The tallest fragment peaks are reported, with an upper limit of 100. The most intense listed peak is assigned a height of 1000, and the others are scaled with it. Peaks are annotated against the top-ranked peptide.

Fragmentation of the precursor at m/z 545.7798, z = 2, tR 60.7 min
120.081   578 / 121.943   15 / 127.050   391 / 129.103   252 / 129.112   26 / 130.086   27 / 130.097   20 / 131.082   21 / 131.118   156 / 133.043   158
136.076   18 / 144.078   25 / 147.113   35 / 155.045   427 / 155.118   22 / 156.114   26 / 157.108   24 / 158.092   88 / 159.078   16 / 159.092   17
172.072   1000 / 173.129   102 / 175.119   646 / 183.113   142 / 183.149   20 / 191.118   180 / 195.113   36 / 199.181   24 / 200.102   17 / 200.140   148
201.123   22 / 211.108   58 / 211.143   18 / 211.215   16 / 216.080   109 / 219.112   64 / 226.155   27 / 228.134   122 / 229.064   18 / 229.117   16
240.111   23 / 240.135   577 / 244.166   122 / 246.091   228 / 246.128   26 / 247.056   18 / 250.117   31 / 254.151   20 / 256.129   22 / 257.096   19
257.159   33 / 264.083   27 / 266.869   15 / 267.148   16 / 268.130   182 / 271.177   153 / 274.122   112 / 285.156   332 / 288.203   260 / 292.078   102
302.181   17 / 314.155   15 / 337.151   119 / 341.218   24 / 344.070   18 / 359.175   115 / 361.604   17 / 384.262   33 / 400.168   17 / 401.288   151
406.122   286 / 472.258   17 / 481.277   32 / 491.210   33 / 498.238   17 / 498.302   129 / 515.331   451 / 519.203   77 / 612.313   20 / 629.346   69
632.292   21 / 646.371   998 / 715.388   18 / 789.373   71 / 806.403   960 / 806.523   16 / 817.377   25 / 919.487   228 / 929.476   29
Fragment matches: y1 +R at 175.119, y2 +L at 288.203, y3 +I at 401.288, y4 +N at 515.331, y5 +M at 646.371, y6 +C(+57.02) at 806.403, y7 +L at 919.487, b2 +GN at 172.072, b3 +L at 285.156, y1-H2O at 157.108, y1-NH3 at 158.092, y2-NH3 at 271.177, y3-NH3 at 384.262, y4-NH3 at 498.302, y5-NH3 at 629.346, y6-NH3 at 789.373, b2-NH3 at 155.045, b3-H2O at 267.148, b3-NH3 at 268.130, a2 at 144.078, a3 at 257.159, internal NL-CO at 200.140, internal NL at 228.134, internal MN at 246.091, internal LC(+57.02)-CO at 246.128, internal C(+57.02)M-CO at 264.083, internal LC(+57.02) at 274.122, internal C(+57.02)M at 292.078, internal NIL at 341.218, internal MNI at 359.175, internal C(+57.02)MN at 406.122, internal MNIL at 472.258, internal NLC(+57.02)M at 519.203, immonium C(cam) at 133.043
Best match: GNLC(+57.02)MNILR
Conf.: confident
Modifications: carbamidomethylation on C4
Error: +2.5 ppm
Intensity explained: 67%
Bonds covered: 7 of 8
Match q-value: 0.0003
Observed mass: 1089.545 Da
Residues the ladder does not order: G1-N2

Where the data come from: Protease: trypsin. MS/MS on Q Exactive, fragmentation by HCD.